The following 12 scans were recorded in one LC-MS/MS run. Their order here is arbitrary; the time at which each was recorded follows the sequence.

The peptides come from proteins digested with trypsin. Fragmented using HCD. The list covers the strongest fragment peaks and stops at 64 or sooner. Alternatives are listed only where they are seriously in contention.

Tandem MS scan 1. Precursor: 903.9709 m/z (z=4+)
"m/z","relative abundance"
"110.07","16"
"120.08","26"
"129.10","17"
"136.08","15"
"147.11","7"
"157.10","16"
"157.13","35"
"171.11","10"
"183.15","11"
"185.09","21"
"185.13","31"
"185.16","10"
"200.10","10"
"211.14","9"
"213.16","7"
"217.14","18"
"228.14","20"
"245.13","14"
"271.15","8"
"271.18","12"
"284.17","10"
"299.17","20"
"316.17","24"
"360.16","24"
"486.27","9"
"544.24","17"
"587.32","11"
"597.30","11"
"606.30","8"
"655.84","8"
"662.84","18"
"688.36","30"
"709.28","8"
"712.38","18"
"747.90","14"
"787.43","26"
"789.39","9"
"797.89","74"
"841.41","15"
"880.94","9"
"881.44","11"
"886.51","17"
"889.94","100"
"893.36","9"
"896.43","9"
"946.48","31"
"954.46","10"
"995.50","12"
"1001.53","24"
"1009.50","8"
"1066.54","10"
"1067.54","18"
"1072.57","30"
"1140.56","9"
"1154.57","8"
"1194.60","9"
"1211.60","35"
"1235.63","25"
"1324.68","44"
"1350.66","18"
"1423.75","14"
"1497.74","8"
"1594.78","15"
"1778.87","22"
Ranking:
#1 AIMLADMAHISGLVAAGVIPSPFDYADVVTTTTHK	99%
Annotated peaks: 110.07 -> Imm-H, 120.08 -> Imm-F, 129.10 -> y1-H2O, 136.08 -> Imm-Y, 147.11 -> y1, 157.10 -> int. GV, 157.13 -> a2, 171.11 -> int. GL, 183.15 -> int. IP-CO, 185.09 -> int. PS, 185.13 -> b2, 185.16 -> int. LV-CO, 200.10 -> int. AAG, 211.14 -> int. IP, 213.16 -> int. LV, 228.14 -> int. AGV, 245.13 -> int. IM, 299.17 -> int. VAAG, 316.17 -> b3, 360.16 -> int. PFD, 486.27 -> y4, 544.24 -> int. PSPFD, 587.32 -> y5, 606.30 -> b12 2+, 662.84 -> b13 2+, 688.36 -> y6, 709.28 -> int. PFDYAD, 712.38 -> b14 2+, 747.90 -> b15 2+, 787.43 -> y7, 797.89 -> y14 2+, 841.41 -> y15 2+, 880.94 -> y16-H2O 2+, 881.44 -> y16-H2O 2+ iso1, 886.51 -> y8, 889.94 -> y16 2+, 946.48 -> y17 2+, 954.46 -> b9, 1001.53 -> y9, 1067.54 -> b10, 1072.57 -> y10, 1154.57 -> b11, 1211.60 -> b12, 1235.63 -> y11, 1324.68 -> b13, 1350.66 -> y12, 1423.75 -> b14, 1497.74 -> y13, 1594.78 -> y14, 1778.87 -> y16
RT (min): 83.7

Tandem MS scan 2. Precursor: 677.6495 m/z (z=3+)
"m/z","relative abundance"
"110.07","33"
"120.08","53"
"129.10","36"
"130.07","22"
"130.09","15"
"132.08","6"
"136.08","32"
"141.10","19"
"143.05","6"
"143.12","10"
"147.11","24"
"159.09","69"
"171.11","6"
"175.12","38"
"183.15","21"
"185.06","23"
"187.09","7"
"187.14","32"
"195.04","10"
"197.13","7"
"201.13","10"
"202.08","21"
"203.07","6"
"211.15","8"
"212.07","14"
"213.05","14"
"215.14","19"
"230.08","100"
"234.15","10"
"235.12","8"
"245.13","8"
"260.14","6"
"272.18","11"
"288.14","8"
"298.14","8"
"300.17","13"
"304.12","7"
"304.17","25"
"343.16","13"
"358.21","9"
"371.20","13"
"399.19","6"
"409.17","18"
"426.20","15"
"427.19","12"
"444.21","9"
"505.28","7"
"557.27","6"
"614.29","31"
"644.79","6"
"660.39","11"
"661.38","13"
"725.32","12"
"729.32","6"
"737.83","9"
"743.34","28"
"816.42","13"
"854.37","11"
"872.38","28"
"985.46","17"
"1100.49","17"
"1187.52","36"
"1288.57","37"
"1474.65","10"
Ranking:
#1 DNLTLWTSDLEEGGEHSK	99%
Annotated peaks: 110.07 -> Imm-H, 129.10 -> y1-H2O, 130.09 -> y1-NH3, 147.11 -> y1, 159.09 -> Imm-W, 185.06 -> int. SD-H2O, 187.14 -> int. LT-CO, 197.13 -> int. LT-H2O, 202.08 -> a2, 203.07 -> int. SD, 212.07 -> b2-H2O, 213.05 -> b2-NH3, 215.14 -> int. LT, 230.08 -> b2, 234.15 -> y2, 260.14 -> int. WT-CO, 272.18 -> int. LW-CO, 288.14 -> int. WT, 300.17 -> int. LW, 304.12 -> int. TSD, 343.16 -> b3, 371.20 -> y3, 426.20 -> b4-H2O, 427.19 -> b4-NH3, 444.21 -> b4, 557.27 -> y5, 614.29 -> y6, 644.79 -> y12 2+, 725.32 -> y7-H2O, 729.32 -> y13-NH3 2+, 737.83 -> y13 2+, 743.34 -> y7, 854.37 -> y8-H2O, 872.38 -> y8, 985.46 -> y9, 1100.49 -> y10, 1187.52 -> y11, 1288.57 -> y12
RT (min): 52.2

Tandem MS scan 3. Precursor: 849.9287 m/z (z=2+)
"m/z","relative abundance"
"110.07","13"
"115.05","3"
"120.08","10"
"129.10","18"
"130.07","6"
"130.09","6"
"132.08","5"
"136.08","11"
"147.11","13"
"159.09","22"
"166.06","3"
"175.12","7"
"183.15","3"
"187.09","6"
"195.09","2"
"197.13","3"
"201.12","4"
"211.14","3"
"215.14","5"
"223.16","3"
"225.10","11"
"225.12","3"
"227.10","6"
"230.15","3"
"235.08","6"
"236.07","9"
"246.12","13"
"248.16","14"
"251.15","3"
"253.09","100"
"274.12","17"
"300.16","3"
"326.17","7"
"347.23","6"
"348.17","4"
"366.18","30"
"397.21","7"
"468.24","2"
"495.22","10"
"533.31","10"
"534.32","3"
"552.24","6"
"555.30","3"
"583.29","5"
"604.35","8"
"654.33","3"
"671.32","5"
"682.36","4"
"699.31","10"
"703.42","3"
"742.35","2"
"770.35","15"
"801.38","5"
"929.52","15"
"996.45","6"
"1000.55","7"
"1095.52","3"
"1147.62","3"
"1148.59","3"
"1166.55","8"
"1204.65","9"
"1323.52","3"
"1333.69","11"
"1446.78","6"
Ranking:
#1 DHIEGFAPEVAWVTK	99%
Annotated peaks: 110.07 -> Imm-H, 120.08 -> Imm-F, 129.10 -> y1-H2O, 130.09 -> y1-NH3, 147.11 -> y1, 159.09 -> Imm-W, 201.12 -> int. VT, 223.16 -> int. HI-CO, 225.10 -> a2, 227.10 -> int. PE, 230.15 -> y2-H2O, 235.08 -> b2-H2O, 248.16 -> y2, 251.15 -> int. HI, 253.09 -> b2, 300.16 -> int. IEG, 326.17 -> int. PEV, 347.23 -> y3, 348.17 -> b3-H2O, 366.18 -> b3, 397.21 -> int. APEV, 495.22 -> b4, 533.31 -> y4, 552.24 -> b5, 583.29 -> int. PEVAW, 604.35 -> y5, 671.32 -> a6, 682.36 -> int. PEVAWV, 699.31 -> b6, 703.42 -> y6, 742.35 -> a7, 770.35 -> b7, 929.52 -> y8, 996.45 -> b9, 1000.55 -> y9, 1095.52 -> b10, 1147.62 -> y10, 1166.55 -> b11, 1204.65 -> y11, 1333.69 -> y12, 1446.78 -> y13
RT (min): 55.6

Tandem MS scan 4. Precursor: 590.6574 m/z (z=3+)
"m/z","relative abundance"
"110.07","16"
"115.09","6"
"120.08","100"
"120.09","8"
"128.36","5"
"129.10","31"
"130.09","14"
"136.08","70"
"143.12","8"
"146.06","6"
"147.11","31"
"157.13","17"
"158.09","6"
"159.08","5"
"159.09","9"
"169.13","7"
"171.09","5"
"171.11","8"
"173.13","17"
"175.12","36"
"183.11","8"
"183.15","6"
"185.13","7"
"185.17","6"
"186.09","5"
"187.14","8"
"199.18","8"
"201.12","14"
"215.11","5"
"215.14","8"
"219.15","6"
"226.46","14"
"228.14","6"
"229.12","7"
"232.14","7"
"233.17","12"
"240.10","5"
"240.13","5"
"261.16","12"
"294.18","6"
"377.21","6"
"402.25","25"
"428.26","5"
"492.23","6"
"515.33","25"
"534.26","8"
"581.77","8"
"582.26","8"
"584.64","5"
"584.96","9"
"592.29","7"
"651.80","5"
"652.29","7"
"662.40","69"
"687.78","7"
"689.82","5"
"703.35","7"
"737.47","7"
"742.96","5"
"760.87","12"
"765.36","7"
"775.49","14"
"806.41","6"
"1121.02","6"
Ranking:
#1 LASDFLANYIFLAVGR	99%
Annotated peaks: 120.08 -> Imm-F, 136.08 -> Imm-Y, 143.12 -> int. AV-CO, 157.13 -> a2, 158.09 -> y1-NH3, 159.08 -> int. AS, 171.11 -> int. AV, 175.12 -> y1, 185.13 -> b2, 215.11 -> y2-NH3, 228.14 -> int. AVG, 232.14 -> y2, 233.17 -> int. FL-CO, 261.16 -> int. FL, 402.25 -> y4, 515.33 -> y5, 534.26 -> b5, 662.40 -> y6, 775.49 -> y7
RT (min): 85.4

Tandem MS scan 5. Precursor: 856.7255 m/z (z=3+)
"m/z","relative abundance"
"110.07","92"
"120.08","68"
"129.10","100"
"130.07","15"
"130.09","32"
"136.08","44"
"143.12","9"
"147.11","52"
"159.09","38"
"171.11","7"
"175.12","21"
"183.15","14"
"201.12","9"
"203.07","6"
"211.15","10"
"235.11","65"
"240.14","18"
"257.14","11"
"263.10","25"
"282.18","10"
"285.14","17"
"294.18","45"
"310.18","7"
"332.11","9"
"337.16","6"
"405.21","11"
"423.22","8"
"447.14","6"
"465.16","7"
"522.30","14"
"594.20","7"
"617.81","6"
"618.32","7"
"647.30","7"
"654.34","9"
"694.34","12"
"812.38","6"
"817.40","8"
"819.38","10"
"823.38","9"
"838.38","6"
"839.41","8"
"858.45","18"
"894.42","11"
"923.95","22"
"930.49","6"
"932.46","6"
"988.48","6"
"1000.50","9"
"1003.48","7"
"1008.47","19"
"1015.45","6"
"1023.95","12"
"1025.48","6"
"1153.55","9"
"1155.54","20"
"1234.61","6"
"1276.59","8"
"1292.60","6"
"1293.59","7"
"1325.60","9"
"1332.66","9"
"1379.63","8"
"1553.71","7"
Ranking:
#1 DFSDEKPLAWSHFNAEGDVEFK	99%
Annotated peaks: 110.07 -> Imm-H, 120.08 -> Imm-F, 129.10 -> y1-H2O, 130.09 -> y1-NH3, 147.11 -> y1, 159.09 -> Imm-W, 183.15 -> int. PL-CO, 203.07 -> int. SD, 211.15 -> int. PL, 235.11 -> a2, 257.14 -> int. HF-CO, 263.10 -> b2, 282.18 -> int. PLA, 285.14 -> int. HF, 294.18 -> y2, 332.11 -> int. SDE, 405.21 -> y3-H2O, 423.22 -> y3, 465.16 -> b4, 522.30 -> y4, 594.20 -> b5, 694.34 -> y6, 823.38 -> y7, 894.42 -> y8, 923.95 -> y16 2+, 1003.48 -> b9, 1008.47 -> y9, 1015.45 -> b18-NH3 2+, 1023.95 -> b18 2+, 1153.55 -> y20 2+, 1155.54 -> y10, 1276.59 -> b11, 1292.60 -> y11, 1293.59 -> y11 iso1, 1379.63 -> y12
RT (min): 55.6

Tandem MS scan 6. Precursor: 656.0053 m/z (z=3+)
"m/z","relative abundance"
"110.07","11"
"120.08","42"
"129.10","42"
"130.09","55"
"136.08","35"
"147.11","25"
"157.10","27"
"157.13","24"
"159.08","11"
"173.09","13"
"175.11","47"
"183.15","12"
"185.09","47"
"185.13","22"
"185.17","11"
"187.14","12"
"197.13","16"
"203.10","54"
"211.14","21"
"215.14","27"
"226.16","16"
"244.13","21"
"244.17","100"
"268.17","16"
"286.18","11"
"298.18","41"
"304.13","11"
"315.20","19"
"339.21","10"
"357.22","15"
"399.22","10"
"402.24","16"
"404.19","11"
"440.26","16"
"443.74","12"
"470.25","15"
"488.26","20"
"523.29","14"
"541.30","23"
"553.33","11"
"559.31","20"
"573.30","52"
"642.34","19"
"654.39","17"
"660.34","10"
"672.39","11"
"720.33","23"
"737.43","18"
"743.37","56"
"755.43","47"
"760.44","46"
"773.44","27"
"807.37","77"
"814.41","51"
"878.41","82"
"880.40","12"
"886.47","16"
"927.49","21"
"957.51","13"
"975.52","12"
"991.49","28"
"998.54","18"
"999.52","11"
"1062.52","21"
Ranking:
#1 TTLTAALTMALASM(ox)GNSAPK	99%
Annotated peaks: 129.10 -> y1-H2O, 130.09 -> y1-NH3, 147.11 -> y1, 157.13 -> int. AL-CO, 159.08 -> int. AS, 173.09 -> int. TA, 175.11 -> a2, 185.09 -> b2-H2O, 185.13 -> int. AL, 187.14 -> int. TL-CO, 197.13 -> int. TL-H2O, 203.10 -> b2, 215.14 -> int. TL, 226.16 -> y2-H2O, 244.13 -> int. TAA, 244.17 -> y2, 268.17 -> int. LTA-H2O, 286.18 -> int. LTA, 298.18 -> b3-H2O, 304.13 -> int. TMA, 315.20 -> y3, 399.22 -> b4-H2O, 402.24 -> y4, 404.19 -> y8 2+, 541.30 -> b6-H2O, 559.31 -> b6, 573.30 -> y6, 654.39 -> b7-H2O, 672.39 -> b7, 743.37 -> y8-CH4SO, 755.43 -> b8-H2O, 773.44 -> b8, 807.37 -> y8, 814.41 -> y9-CH4SO, 878.41 -> y9, 886.47 -> b9-H2O, 927.49 -> y10-CH4SO, 957.51 -> b10-H2O, 975.52 -> b10, 991.49 -> y10, 998.54 -> y11-CH4SO, 1062.52 -> y11
RT (min): 64.1

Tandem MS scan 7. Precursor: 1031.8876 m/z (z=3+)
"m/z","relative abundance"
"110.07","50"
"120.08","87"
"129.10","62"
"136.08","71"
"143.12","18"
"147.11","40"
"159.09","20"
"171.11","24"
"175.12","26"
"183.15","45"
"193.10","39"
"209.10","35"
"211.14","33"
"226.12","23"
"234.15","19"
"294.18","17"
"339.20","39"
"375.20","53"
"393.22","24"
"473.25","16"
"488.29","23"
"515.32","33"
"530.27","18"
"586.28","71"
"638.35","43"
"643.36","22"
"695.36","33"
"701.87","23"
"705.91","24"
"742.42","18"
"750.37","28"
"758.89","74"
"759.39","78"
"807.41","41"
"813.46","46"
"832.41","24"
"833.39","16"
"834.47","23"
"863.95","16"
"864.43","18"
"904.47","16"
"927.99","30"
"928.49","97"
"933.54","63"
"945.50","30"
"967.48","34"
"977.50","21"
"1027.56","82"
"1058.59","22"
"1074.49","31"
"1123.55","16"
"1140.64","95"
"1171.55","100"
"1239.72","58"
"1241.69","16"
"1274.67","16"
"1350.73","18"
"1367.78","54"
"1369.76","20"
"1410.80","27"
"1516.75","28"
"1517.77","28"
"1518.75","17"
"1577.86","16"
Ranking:
#1 HAMEIIHLLTDQNPIQVIVDAVINSGPR	99%
Annotated peaks: 110.07 -> Imm-H, 143.12 -> int. AV-CO, 171.11 -> int. AV, 175.12 -> y1, 183.15 -> int. PI-CO, 209.10 -> b2, 211.14 -> int. PI, 339.20 -> int. PIQ, 473.25 -> b8 2+, 530.27 -> y5, 643.36 -> y6, 695.36 -> b6, 701.87 -> b12 2+, 742.42 -> y7, 750.37 -> b13-NH3 2+, 758.89 -> b13 2+, 759.39 -> b13 2+ iso1, 807.41 -> b14 2+, 813.46 -> y8, 832.41 -> b7, 863.95 -> b15 2+, 927.99 -> b16 2+, 928.49 -> y9, 945.50 -> b8, 977.50 -> b17 2+, 1027.56 -> y10, 1058.59 -> b9, 1140.64 -> y11, 1239.72 -> y12, 1274.67 -> b11, 1350.73 -> y13-NH3, 1367.78 -> y13, 1516.75 -> b13
RT (min): 86.8

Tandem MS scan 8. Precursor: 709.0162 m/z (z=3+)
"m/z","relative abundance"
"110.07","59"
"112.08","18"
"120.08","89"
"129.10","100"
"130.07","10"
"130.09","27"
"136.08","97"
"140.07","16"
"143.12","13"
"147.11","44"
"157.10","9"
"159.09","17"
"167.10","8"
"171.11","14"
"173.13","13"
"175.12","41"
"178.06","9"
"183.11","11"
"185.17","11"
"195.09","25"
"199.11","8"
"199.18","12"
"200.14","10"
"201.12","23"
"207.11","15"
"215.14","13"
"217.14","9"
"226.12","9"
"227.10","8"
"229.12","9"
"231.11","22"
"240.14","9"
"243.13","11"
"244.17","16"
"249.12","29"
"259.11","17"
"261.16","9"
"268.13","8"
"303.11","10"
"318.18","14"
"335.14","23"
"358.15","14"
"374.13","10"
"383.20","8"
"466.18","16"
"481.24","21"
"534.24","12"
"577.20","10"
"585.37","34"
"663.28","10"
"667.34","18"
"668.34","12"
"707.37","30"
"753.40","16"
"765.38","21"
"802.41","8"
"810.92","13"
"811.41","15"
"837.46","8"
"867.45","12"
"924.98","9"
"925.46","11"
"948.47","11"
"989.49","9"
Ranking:
#1 EFDLDGNRVNQGISVYGNK	99%
Annotated peaks: 120.08 -> Imm-F, 129.10 -> y1-H2O, 130.09 -> y1-NH3, 136.08 -> Imm-Y, 147.11 -> y1, 249.12 -> a2, 259.11 -> b2-H2O, 261.16 -> y2, 318.18 -> y3, 335.14 -> int. YGN, 481.24 -> y4, 667.34 -> y6, 753.40 -> y14 2+, 802.41 -> y15-NH3 2+, 810.92 -> y15 2+, 811.41 -> y15 2+ iso1, 837.46 -> y8, 867.45 -> y16 2+, 924.98 -> y17 2+, 948.47 -> y9-NH3, 989.49 -> y18-H2O 2+
RT (min): 43.4

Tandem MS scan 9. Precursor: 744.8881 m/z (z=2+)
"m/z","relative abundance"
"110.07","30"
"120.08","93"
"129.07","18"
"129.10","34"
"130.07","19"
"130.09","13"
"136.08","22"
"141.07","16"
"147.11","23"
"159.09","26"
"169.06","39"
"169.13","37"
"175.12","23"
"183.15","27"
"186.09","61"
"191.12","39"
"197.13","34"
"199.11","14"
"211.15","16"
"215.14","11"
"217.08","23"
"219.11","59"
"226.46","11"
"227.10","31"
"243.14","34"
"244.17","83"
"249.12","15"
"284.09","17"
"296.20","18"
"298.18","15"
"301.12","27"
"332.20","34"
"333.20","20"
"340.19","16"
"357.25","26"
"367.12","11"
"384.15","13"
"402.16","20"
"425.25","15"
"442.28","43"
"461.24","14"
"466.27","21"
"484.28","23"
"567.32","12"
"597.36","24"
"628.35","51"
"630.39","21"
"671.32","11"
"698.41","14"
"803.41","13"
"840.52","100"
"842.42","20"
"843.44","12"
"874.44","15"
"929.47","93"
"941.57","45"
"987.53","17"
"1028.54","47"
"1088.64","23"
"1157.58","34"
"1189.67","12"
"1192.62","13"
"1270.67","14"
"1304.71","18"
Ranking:
#1 AFLEVSVDGEPIGR	99%
Annotated peaks: 120.08 -> Imm-F, 175.12 -> y1, 191.12 -> a2, 219.11 -> b2, 332.20 -> b3, 340.19 -> int. EPI, 425.25 -> y4-NH3, 442.28 -> y4, 461.24 -> b4, 628.35 -> y6, 929.47 -> y9, 1028.54 -> y10, 1157.58 -> y11, 1270.67 -> y12
Apparently also in the isolation window: GQDTFTPISSVLPK (2+), giving 147.11 -> y1, 186.09 -> b2, 244.17 -> y2, 301.12 -> b3, 357.25 -> y3, 402.16 -> b4, 630.39 -> y6, 840.52 -> y8, 941.57 -> y9, 1088.64 -> y10, 1304.71 -> y12
RT (min): 55.7

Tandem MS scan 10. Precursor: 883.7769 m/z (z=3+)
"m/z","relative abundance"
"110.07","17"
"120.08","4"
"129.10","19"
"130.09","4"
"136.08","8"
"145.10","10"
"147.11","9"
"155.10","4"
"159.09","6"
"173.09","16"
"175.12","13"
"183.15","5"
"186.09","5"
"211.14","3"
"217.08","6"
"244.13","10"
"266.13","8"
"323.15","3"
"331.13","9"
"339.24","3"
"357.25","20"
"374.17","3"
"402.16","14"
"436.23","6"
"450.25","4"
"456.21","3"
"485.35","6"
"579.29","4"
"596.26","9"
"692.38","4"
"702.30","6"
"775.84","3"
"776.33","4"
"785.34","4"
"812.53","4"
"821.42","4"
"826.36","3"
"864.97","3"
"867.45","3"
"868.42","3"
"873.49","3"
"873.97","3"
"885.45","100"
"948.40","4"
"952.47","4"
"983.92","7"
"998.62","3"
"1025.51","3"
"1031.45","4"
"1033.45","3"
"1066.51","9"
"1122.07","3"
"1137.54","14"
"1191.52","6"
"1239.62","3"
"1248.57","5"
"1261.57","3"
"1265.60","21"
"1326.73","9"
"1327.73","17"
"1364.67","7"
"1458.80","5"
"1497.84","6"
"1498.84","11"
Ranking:
#1 TAAYGHFGRDDPDFTWEVVKPLK	99%
Annotated peaks: 110.07 -> Imm-H, 120.08 -> Imm-F, 129.10 -> y1-H2O, 130.09 -> y1-NH3, 136.08 -> Imm-Y, 145.10 -> a2, 147.11 -> y1, 159.09 -> Imm-W, 173.09 -> b2, 244.13 -> b3, 339.24 -> y3-H2O, 357.25 -> y3, 485.35 -> y4, 596.26 -> b11 2+, 702.30 -> b13 2+, 775.84 -> b14 2+, 776.33 -> b14 2+ iso1, 812.53 -> y7, 826.36 -> b15 2+, 983.92 -> b17 2+, 1033.45 -> b18 2+, 1122.07 -> y19 2+, 1191.52 -> b11, 1458.80 -> y12
Apparently also in the isolation window: SENAVQANMELEFQR (2+), giving 175.12 -> y1, 217.08 -> b2, 331.13 -> b3, 402.16 -> b4, 450.25 -> y3, 579.29 -> y4, 692.38 -> y5, 821.42 -> y6, 1066.51 -> y8, 1137.54 -> y9, 1265.60 -> y10, 1364.67 -> y11
RT (min): 45.4

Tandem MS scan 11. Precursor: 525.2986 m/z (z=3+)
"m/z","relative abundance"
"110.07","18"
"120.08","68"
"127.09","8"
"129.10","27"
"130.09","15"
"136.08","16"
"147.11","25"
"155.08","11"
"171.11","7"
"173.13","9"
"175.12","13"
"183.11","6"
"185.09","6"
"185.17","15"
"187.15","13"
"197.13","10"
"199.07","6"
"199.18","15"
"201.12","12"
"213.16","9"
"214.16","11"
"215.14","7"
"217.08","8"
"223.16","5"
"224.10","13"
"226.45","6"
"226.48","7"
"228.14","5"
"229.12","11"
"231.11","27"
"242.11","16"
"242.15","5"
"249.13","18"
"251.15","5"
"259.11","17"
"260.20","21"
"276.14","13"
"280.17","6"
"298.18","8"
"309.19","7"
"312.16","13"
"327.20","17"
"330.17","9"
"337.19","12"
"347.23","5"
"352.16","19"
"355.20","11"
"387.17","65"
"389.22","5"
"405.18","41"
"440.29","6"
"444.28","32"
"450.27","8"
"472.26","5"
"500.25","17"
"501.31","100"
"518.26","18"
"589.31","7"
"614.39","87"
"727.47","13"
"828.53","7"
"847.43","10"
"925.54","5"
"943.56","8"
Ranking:
#1 EFQIIDTLIGPSLK	99%
Annotated peaks: 120.08 -> Imm-F, 127.09 -> int. GP-CO, 129.10 -> y1-H2O, 130.09 -> y1-NH3, 147.11 -> y1, 155.08 -> int. GP, 171.11 -> int. IG, 173.13 -> int. SL-CO, 183.11 -> int. SL-H2O, 185.09 -> int. PS, 187.15 -> int. TL-CO, 197.13 -> int. TL-H2O, 199.07 -> int. DT-H2O, 201.12 -> int. SL, 215.14 -> int. TL, 217.08 -> int. DT, 224.10 -> int. GPS-H2O, 229.12 -> int. ID, 242.11 -> int. GPS, 242.15 -> y5-H2O 2+, 249.13 -> a2, 259.11 -> b2-H2O, 260.20 -> y2, 276.14 -> int. FQ, 280.17 -> int. PSL-H2O, 298.18 -> int. PSL, 312.16 -> int. IDT-H2O, 330.17 -> int. IDT, 347.23 -> y3, 355.20 -> int. IGPS, 387.17 -> b3-H2O, 389.22 -> int. FQI, 405.18 -> b3, 444.28 -> y4, 500.25 -> b4-H2O, 501.31 -> y5, 518.26 -> b4, 614.39 -> y6, 727.47 -> y7, 828.53 -> y8, 847.43 -> b7, 925.54 -> y9-H2O, 943.56 -> y9
RT (min): 75.3

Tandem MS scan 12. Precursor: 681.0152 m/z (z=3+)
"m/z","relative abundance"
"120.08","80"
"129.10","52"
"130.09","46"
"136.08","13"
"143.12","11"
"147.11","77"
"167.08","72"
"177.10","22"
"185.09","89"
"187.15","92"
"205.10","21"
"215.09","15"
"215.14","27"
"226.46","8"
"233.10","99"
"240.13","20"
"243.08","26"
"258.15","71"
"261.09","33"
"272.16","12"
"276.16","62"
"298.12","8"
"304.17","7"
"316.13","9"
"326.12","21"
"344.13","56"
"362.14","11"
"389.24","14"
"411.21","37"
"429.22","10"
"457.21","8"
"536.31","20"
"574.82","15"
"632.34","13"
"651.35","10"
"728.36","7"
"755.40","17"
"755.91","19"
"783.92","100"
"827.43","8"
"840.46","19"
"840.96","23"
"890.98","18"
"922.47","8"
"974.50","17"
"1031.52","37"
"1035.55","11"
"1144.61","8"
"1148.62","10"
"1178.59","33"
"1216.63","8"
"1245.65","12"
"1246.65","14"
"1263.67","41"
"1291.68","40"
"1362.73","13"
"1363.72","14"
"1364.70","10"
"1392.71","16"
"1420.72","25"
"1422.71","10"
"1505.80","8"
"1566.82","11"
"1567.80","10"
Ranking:
#1 EMTLGFVDLLRDDFIEK	99%
Annotated peaks: 120.08 -> Imm-F, 129.10 -> y1-H2O, 130.09 -> y1-NH3, 147.11 -> y1, 177.10 -> int. GF-CO, 187.15 -> int. TL-CO, 205.10 -> int. GF, 215.14 -> int. TL, 233.10 -> a2, 243.08 -> b2-H2O, 258.15 -> y2-H2O, 261.09 -> b2, 272.16 -> int. TLG, 276.16 -> y2, 304.17 -> int. GFV, 344.13 -> b3-H2O, 389.24 -> y3, 457.21 -> b4-H2O, 536.31 -> y4, 574.82 -> y9 2+, 632.34 -> y10 2+, 755.40 -> y12 2+, 755.91 -> y12 2+ iso1, 783.92 -> y13 2+, 840.46 -> y14 2+, 840.96 -> y14 2+ iso1, 890.98 -> y15 2+, 922.47 -> y7, 1035.55 -> y8, 1245.65 -> y10-H2O, 1246.65 -> y10-NH3, 1263.67 -> y10, 1362.73 -> y11, 1566.82 -> y13
RT (min): 79.9